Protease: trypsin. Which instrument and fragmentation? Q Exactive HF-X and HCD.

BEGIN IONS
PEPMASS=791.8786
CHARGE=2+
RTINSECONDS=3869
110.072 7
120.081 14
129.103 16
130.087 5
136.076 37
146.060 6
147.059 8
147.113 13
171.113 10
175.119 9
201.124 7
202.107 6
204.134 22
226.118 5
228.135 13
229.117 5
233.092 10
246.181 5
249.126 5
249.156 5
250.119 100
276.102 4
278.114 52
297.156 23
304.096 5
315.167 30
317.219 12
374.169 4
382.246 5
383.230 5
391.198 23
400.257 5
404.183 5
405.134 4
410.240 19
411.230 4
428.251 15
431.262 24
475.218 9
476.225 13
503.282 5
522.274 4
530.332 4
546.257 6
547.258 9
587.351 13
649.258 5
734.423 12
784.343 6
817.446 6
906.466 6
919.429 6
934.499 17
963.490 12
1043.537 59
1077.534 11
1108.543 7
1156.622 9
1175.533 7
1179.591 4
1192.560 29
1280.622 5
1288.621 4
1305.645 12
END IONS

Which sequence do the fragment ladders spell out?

Precursor neutral mass is 1581.743 Da (m/z 791.8786, charge state 2+).

Starting from water plus a proton (19.018), the y series reads from the C-terminus:
y1 147.113: +128.095 = K
y2 204.134: +57.021 = G
y3 317.219: +113.085 = L/I
y4 431.262: +114.043 = N
y5 530.332: +99.070 = V
y6 587.351: +57.019 = G
y7 734.423: +147.072 = F
y9 906.466: +172.043 = a gap, perhaps D + G
y10 963.490: +57.024 = G
y11 1077.534: +114.044 = N
y12 1192.560: +115.026 = D
y13 1305.645: +113.085 = L/I
How far from the last y ion to MH+? 277.10 = a gap, perhaps N + Y

b ions in order from the N-terminus, measured from a proton (1.007):
b2 278.114: +277.107 = a gap, perhaps N + Y
b3 391.198: +113.084 = L/I

That gives [277.107 Da]LDNG[172.043 Da]FGVNLGK; these steps do not settle the rest. I and L are not distinguished.

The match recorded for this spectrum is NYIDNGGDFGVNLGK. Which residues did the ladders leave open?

The gap of 277.107 is NY, calculated 277.106.
The gap of 172.043 is GD, calculated 172.048.
Its calculated mass is 1581.742 Da, and the precursor gives 1581.743.

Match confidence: 0.99
Assignments:
147.113	y1
204.134	y2
317.219	y3
431.262	y4
530.332	y5
587.351	y6
734.423	y7
906.466	y9
963.490	y10
1077.534	y11
1192.560	y12
1305.645	y13
278.114	b2
391.198	b3
129.103	y1-H2O
130.087	y1-NH3
1175.533	y12-NH3
1288.621	y13-NH3
374.169	b3-NH3
250.119	a2
171.113	int(LG)
201.124	int(ID-CO)
228.135	int(NL)
229.117	int(ID)
120.081	immonium F
136.076	immonium Y